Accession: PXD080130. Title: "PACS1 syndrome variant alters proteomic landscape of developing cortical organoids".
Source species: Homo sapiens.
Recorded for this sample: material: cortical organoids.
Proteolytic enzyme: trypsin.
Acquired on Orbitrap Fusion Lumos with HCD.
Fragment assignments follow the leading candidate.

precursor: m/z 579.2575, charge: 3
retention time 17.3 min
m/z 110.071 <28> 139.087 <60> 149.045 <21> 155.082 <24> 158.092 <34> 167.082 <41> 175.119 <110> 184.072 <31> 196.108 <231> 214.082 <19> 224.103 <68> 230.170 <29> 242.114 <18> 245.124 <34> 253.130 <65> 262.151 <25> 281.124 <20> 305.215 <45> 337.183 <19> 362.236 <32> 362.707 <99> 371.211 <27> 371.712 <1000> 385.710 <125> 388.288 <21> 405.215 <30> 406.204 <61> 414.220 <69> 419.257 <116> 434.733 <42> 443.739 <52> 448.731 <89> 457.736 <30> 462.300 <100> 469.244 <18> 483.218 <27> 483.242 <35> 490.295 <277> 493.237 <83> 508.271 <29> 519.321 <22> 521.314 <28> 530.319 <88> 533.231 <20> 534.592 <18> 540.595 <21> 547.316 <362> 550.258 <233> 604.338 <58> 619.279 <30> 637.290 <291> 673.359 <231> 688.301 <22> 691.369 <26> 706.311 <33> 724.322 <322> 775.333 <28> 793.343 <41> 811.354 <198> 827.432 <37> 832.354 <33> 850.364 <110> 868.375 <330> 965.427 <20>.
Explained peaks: internal-PG 155.08, y1-NH3 158.09, y1 175.12, internal-PGS-H2O 224.10, internal-PGS 242.11, y2-NH3 245.12, y2 262.15, intact tag 305.22, b1 362.24, y4 406.20, b2 419.26, a3 462.30, y11^2+ 483.22, b3 490.30, y5 493.24, a4 519.32, y6-NH3 533.23, b4 547.32, y6 550.26, b5 604.34, y7-H2O 619.28, y7 637.29, b6-H3PO4 673.36, y8-H2O 706.31, y8 724.32, y9-H2O 793.34, y9 811.35, b8-H3PO4 827.43, y11 965.43
Putative IDs: {"[+304.2071]-GGAGGS[+79.9663]PGSSSGSGSSR": "confident, 99%"}
Modified residues: a TMTpro tag on the N-terminus and phosphorylation on S6 | Theoretical neutral mass: 1734.7495 Da | Precursor mass error: +0.7 ppm | Bond coverage: 14 of 16 | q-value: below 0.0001 | From protein: Protein phosphatase 1 regulatory subunit 14C (PPP1R14C, Q8TAE6) | Residues: 28-44 | Order not shown by the fragments: P7-G8, G14-S15